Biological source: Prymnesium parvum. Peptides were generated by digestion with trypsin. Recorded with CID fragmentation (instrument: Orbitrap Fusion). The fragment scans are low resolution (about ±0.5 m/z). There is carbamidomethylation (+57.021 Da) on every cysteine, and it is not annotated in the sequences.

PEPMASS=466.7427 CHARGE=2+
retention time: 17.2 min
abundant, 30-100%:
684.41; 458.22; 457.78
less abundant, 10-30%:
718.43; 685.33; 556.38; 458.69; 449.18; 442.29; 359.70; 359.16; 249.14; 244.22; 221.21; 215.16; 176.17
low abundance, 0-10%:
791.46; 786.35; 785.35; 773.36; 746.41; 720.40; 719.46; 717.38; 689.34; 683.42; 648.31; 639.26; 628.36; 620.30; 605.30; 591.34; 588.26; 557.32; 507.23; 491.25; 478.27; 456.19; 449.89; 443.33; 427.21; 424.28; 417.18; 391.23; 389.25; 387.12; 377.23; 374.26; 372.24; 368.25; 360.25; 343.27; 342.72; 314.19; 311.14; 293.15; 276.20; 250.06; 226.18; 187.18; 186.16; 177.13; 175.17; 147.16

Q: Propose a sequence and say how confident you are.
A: FTQNPTPK (firm)

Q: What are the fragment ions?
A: 458.22 p-H2O++ | 684.41 y6 | 249.14 b2 | 685.33 y6 13C | 221.21 a2 | 442.29 y4 | 556.38 y5 | 359.16 b3-H2O | 244.22 y2 | 491.25 b4 | 342.72 y6++ | 689.34 b6 | 785.35 y7 | 557.32 y5 13C | 424.28 y4-H2O | 377.23 b3 | 443.33 y4 13C | 226.18 y2-H2O | 588.26 b5 | 147.16 y1

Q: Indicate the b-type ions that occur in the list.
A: b2, b3, b4, b5 and b6.

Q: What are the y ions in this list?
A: y1, y2, y4, y5, y6 and y7.

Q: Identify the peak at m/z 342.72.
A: That's y6++ at m/z 342.72, in other words the last 6 residues (QNPTPK), charge 2+.